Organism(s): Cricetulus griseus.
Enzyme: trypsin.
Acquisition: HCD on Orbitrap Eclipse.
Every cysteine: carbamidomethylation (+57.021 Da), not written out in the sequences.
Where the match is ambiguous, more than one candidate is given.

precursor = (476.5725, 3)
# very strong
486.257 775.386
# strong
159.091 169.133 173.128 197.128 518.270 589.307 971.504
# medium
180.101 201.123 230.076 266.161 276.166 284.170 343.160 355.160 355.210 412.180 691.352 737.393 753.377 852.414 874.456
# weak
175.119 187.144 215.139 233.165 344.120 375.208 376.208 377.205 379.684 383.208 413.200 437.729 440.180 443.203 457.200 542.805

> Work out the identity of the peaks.
y2 +HK 284.170, y3 +A 355.210, y4 +Y 518.270, y5 +A 589.307, y6 +W 775.386, y7 +V 874.456, y7^2 437.729, y8 +P 971.504, y8^2 486.257, y9^2 +L 542.805, b4 344.120, b5 +L 457.200, y2-H2O 266.161, y6-NH3^2 379.684, b5-NH3 440.180, internal-PV-CO 169.133, internal-PV 197.128, internal-ND 230.076, internal-NDL 343.160, internal-PVW 383.208, internal-AYAH 443.203, imm. W 159.091

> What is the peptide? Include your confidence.
GGNDLPVWAYAHK
Confidence: firm

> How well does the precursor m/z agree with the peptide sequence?
m/z calculated: 476.5737. Resulting error: -2.6 ppm.

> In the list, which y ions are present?
y2, y3, y4, y5, y6, y7, y8 and y9.

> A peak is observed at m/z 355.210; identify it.
The peak at m/z 355.210 comes from y3, that is, the last 3 residues (AHK), charge 1+.

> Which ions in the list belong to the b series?
b4 and b5.